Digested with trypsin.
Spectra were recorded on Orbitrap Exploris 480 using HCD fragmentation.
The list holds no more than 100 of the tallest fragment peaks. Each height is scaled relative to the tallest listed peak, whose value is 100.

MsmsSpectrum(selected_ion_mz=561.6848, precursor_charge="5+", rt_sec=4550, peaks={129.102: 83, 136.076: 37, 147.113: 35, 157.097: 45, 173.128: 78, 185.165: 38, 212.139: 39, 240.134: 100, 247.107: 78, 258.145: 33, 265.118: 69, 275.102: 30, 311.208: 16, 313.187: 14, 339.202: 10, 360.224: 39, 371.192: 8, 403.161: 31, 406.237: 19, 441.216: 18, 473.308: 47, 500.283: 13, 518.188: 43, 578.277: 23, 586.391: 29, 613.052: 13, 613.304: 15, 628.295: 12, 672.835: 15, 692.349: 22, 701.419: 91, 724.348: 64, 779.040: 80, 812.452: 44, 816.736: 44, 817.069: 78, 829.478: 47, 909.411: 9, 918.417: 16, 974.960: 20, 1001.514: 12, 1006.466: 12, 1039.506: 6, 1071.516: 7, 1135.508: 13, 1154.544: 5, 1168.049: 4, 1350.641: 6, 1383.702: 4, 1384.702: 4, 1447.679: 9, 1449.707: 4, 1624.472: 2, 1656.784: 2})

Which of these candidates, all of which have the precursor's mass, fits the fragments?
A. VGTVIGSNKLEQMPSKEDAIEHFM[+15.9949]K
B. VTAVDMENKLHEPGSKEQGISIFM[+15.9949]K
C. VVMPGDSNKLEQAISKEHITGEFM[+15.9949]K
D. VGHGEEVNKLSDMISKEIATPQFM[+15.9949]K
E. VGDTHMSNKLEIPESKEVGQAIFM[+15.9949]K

Option A, VGTVIGSNKLEQMPSKEDAIEHFM[+15.9949]K. Totals of matched b and y ions: 15 for A, 2 for B, 2 for C, 3 for D and 3 for E.

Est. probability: 0.99
Matched peaks: b3-H2O 240.134 | a2 129.102 | y20+++ 779.040 | y21+++ iso1 817.069 | y12++ 724.348 | b2 157.097 | y21+++ 816.736 | y1 147.113 | b3 258.145 | y4 578.277 | y12-CH4SO++ 692.349 | y16++ 974.960 | y3 441.216 | y15++ 918.417 | internal PSK 313.187 | y9 1135.508 | y8 1006.466 | internal PSKEDA 628.295 | b4-H2O 339.202 | y12 1447.679 | y15-H2O++ 909.411 | internal LEQ 371.192 | y9-CH4SO 1071.516 | y11 1350.641 | y20++ 1168.049